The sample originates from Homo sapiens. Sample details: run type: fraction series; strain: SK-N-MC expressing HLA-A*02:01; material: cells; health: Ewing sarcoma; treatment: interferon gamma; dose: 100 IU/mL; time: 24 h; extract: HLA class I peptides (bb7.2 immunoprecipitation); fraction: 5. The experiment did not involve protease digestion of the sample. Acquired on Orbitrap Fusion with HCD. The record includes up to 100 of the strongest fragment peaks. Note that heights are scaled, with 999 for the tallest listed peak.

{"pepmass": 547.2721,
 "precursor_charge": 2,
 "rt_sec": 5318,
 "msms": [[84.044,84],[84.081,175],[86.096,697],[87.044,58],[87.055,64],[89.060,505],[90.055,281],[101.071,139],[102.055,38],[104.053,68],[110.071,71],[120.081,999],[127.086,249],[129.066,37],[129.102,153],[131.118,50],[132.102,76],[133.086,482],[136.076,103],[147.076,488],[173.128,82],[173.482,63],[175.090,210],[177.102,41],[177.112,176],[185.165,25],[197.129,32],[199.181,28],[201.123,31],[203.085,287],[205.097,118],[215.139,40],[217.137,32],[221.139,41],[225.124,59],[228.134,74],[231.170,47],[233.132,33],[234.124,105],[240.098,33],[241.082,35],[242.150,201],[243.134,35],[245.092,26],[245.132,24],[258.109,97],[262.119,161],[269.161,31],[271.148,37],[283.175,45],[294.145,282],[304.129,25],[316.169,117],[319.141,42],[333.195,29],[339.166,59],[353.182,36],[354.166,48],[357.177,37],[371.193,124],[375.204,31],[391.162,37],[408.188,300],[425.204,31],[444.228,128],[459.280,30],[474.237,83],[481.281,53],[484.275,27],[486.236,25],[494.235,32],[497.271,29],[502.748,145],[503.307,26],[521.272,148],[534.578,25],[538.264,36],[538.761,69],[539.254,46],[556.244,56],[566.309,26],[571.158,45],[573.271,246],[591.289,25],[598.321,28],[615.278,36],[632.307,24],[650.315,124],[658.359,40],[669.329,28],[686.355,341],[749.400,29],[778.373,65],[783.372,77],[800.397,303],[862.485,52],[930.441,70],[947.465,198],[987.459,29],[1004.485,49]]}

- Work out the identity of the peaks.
  y(1)+ +A	90.06
y(2)+ +G	147.08
y(3)+ +F	294.15
y(4)+ +N	408.19
y(5)+ +L	521.27
y(6)+ +E	650.32
y(7)+ +Q	778.37
b(2)+ +AM	203.09
b(3)+ +L	316.17
b(4)+ +Q	444.23
b(5)+ +E	573.27
b(6)+ +L	686.36
b(7)+ +N	800.40
b(8)+ +F	947.47
b(9)+ +G	1004.49
y(2)-H2O+	129.07
y(4)-NH3+	391.16
y(6)-H2O+	632.31
b(5)-NH3+	556.24
b(6)-NH3+	669.33
b(7)-NH3+	783.37
b(8)-NH3+	930.44
b(9)-NH3+	987.46
a(2)+	175.09
a(6)+	658.36
p-H2O++	538.26
p-NH3++	538.76
internal FG-CO	177.10
internal FG	205.10
internal EL-CO	215.14
internal ML-CO	217.14
internal EL-H2O	225.12
internal LN	228.13
internal NF-CO	234.12
internal QE-H2O	240.10
internal LQ	242.15
internal EL	243.13
internal ML	245.13
internal QE	258.11
internal NF	262.12
internal NFG	319.14
internal ELN-H2O	339.17
internal LQE-H2O	353.18
internal ELN	357.18
internal LQE	371.19
internal LNF	375.20
internal LQEL	484.28
imm(E-H2O)	84.04
imm(L/I)	86.10
imm(N)	87.06
imm(Q)	101.07
imm(E)	102.06
imm(M)	104.05
imm(F)	120.08

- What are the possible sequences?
  AMLQELNFGA
Certainty: 99%